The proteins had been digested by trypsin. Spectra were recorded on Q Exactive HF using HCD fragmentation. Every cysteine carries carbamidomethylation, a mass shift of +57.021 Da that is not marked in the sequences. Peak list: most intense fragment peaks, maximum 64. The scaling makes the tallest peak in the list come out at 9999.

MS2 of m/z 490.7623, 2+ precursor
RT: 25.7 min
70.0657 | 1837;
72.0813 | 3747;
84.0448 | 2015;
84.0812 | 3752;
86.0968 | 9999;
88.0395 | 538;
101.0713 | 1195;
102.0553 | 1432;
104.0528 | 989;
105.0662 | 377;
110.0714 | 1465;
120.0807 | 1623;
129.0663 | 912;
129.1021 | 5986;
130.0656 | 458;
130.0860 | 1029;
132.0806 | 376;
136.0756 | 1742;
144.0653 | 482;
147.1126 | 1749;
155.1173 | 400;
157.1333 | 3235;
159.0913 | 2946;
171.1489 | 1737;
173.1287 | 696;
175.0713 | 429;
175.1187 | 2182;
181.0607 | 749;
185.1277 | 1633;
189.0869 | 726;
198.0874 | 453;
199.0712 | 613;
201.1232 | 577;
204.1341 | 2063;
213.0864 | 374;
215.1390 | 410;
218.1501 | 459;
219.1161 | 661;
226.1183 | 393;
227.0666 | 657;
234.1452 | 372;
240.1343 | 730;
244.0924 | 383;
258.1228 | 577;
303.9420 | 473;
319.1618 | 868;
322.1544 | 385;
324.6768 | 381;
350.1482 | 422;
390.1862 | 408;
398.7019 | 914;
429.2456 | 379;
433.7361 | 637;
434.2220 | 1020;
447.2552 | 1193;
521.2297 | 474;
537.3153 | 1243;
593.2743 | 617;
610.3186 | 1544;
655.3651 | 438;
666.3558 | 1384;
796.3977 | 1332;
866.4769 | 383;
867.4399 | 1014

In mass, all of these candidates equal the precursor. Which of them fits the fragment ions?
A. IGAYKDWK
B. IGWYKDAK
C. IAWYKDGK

Candidate C.

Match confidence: almost certain, 99%
Peaks accounted for: L/I immonium 86.0968; y1-H2O 129.1021; K-NH3 immonium 84.0812; a2 157.1333; W immonium 159.0913; y2 204.1341; y1 147.1126; Y immonium 136.0756; b2 185.1277; y5 610.3186; y6 796.3977; y4 447.2552; y1-NH3 130.0860; y7^2 434.2220; y7 867.4399; y6^2 398.7019; y3 319.1618; internal WYKD 593.2743; internal AW 258.1228; D immonium 88.0395; internal WY 350.1482; y6-NH3^2 390.1862; internal WY-CO 322.1544; y4-H2O 429.2456